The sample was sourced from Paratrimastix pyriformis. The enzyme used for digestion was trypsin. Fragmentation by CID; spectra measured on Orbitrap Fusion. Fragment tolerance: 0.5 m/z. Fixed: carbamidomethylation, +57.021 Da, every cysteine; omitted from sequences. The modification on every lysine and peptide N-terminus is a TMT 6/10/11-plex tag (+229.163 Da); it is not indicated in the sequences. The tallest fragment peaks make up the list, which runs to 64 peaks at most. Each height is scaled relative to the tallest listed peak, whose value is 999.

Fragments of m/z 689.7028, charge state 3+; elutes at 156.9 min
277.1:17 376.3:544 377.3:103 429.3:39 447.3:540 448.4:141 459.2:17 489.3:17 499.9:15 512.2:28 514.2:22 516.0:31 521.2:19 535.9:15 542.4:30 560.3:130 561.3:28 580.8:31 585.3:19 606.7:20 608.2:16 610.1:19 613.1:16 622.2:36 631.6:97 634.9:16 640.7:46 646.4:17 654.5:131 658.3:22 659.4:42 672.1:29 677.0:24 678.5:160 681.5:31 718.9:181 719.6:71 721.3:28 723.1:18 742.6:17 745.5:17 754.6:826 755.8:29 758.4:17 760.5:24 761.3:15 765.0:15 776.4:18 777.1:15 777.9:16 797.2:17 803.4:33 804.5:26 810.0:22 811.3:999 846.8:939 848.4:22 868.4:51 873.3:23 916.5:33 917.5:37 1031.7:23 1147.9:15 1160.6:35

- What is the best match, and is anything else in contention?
  MMDPVLDEFEAIAK
Confidence: 99%

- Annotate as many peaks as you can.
  y1 376.3, y2 447.3, y3 560.3, y4 631.6, y5 760.5, b5 803.4, b6 916.5, b8 1160.6, b8^2 580.8, b9^2 654.5, b10^2 718.9, b11^2 754.6, b12^2 811.3, b13^2 846.8, y2-H2O 429.3, y3-H2O 542.4, y1 M+1 377.3, y2 M+1 448.4, y3 M+1 561.3, y5 M+1 761.3

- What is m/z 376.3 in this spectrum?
  The ion at m/z 376.3 is y1, corresponding to the last residue (K), charge 1+.

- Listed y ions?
  y1, y2, y3, y4 and y5.